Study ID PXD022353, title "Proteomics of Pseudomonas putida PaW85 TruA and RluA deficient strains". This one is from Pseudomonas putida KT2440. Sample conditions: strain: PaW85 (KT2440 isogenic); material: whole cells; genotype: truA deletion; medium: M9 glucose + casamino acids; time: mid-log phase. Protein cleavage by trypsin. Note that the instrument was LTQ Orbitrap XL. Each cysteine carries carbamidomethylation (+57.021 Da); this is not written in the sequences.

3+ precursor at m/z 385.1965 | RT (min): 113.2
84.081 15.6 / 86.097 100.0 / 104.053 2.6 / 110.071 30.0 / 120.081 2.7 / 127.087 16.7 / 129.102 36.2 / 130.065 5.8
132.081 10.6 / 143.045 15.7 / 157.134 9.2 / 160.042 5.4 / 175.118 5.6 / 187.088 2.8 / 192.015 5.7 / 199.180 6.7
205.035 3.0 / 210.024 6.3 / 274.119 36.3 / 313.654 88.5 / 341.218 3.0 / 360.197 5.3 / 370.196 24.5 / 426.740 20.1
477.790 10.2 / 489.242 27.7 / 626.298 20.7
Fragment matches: 175.118: y1, 360.197: y3, 489.242: y4, 626.298: y5, 313.654: y5^2+, 370.196: y6^2+, 426.740: y7^2+, 274.119: a2, 86.097: imm. L/I, 110.071: imm. H
Matches:
- DWLLHENAR (prob. 99%)
Modifications: none | Explained intensity: 69% | From protein: Acyl-CoA dehydrogenase (PP_3638, Q88GT0) | Location: 206-214 | Protein's organism: Pseudomonas putida | Residues the ladder does not order: D1-W2, N7-A8